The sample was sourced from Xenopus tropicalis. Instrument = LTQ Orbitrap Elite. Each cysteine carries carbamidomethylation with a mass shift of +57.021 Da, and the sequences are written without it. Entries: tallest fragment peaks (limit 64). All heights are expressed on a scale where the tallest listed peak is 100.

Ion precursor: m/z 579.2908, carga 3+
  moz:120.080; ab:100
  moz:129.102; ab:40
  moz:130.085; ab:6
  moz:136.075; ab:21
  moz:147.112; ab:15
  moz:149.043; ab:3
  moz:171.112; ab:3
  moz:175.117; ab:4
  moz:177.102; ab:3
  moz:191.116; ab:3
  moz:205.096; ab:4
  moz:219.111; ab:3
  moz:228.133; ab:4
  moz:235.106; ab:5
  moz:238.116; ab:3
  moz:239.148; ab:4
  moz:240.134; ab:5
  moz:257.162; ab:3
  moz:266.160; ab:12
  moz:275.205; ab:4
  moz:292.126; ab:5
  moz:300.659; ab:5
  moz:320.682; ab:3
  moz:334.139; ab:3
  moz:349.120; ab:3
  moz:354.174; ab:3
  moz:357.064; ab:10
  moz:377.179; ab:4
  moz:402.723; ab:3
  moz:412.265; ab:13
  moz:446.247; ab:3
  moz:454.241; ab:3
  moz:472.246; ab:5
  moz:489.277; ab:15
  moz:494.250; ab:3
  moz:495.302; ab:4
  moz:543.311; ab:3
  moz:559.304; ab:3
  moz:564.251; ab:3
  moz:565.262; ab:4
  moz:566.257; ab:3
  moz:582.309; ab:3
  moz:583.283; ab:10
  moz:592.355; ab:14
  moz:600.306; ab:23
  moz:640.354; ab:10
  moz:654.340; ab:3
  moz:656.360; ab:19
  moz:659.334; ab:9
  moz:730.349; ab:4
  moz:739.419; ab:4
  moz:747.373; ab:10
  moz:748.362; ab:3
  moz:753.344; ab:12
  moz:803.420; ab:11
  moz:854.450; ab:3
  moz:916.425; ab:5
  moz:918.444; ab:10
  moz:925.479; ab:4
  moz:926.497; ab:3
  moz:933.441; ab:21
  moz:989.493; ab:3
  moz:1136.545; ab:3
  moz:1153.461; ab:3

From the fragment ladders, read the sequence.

The precursor sits at m/z 579.2908 with charge 3+, so the neutral mass is 1734.851 Da.

y series (read from the C-terminus; start 19.018, water plus a proton):
y1 147.112: +128.094 = K
y2 275.205: +128.093 = K
y3 412.265: +137.060 = H
y4 559.304: +147.039 = M(+15.99)
y5 656.360: +97.056 = P
y6 803.420: +147.060 = F
y7 918.444: +115.024 = D
y8 989.493: +71.049 = A
y9 1136.545: +147.052 = F
Taking the last y ion from MH+ leaves 599.31 = an open gap

b series, read from the N-terminus, beginning at a proton (1.007):
b2 257.162: +256.155 = a mass that would fit K + Q
b4 472.246: +215.084 = a mass that would fit N + T, or Q + S
b5 600.306: +128.060 = Q
b6 747.373: +147.067 = F
b 933.441: +186.068 = a mass that would fit W, or A + D, or E + G

Sequence with mass gaps: [256.155 Da][215.084 Da]QFADFPM(+15.99)HKK.

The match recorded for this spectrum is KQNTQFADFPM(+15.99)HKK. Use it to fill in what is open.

The gap of 256.155 is KQ, calculated 256.154.
The gap of 215.084 is NT, calculated 215.091.
Its calculated mass is 1734.851 Da, and the precursor gives 1734.851.

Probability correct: 99%
Peaks accounted for: {"120.08": "b2-H2O²⁺", "129.10": "y1-H2O", "600.31": "b5", "933.44": "b8", "656.36": "y5", "147.11": "y1", "592.36": "y5-CH4SO", "412.27": "y3", "266.16": "internal-HK", "803.42": "y6", "747.37": "b6", "583.28": "b5-NH3", "918.44": "y7", "130.09": "y1-NH3", "916.43": "b8-NH3", "240.13": "b2-NH3", "300.66": "b5²⁺", "472.25": "b4", "925.48": "y8-CH4SO", "739.42": "y6-CH4SO", "730.35": "b6-NH3", "239.15": "b2-H2O", "275.21": "y2", "377.18": "internal-TQF", "495.30": "y4-CH4SO", "177.10": "b3-H2O²⁺", "354.17": "b3-NH3", "989.49": "y8", "582.31": "b5-H2O", "854.45": "y7-CH4SO", "191.12": "internal-FA-CO", "559.30": "y4", "926.50": "y8-CH4SO M+1", "1136.55": "y9", "334.14": "internal-FAD", "257.16": "b2", "454.24": "b4-H2O", "219.11": "internal-FA"}